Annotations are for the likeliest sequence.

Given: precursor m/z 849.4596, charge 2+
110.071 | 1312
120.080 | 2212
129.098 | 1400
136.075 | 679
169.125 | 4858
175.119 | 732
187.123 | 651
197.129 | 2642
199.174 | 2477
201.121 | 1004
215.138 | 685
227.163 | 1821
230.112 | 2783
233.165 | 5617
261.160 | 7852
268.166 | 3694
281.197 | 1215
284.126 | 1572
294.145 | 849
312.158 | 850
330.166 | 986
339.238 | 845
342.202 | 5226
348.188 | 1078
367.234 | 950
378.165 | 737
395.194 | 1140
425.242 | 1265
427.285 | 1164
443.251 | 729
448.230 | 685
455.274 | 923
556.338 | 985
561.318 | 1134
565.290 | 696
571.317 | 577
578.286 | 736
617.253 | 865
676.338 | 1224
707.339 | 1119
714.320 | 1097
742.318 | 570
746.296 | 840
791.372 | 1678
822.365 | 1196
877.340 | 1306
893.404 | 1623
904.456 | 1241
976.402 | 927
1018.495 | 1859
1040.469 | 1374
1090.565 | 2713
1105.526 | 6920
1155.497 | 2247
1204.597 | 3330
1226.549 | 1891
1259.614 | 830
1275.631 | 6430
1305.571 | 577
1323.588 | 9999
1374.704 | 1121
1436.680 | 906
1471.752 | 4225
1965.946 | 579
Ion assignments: 175.119 y1, 448.230 y3, 561.318 y4, 676.338 y5, 791.372 y6, 904.456 y7, 1018.495 y8, 1105.526 y9, 1204.597 y10, 1275.631 y11, 1374.704 y12, 1471.752 y13, 268.166 internal PVA, 367.234 internal PVAV
Rank 1: LIPVAVSNLDDISWR, 90%
PTMs: none; Calculated mass: 1696.9148 Da; Error: -6.0 ppm; Explained intensity: 29%; Precursor neutral mass: 1696.905 Da

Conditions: The peptides result from digestion with trypsin.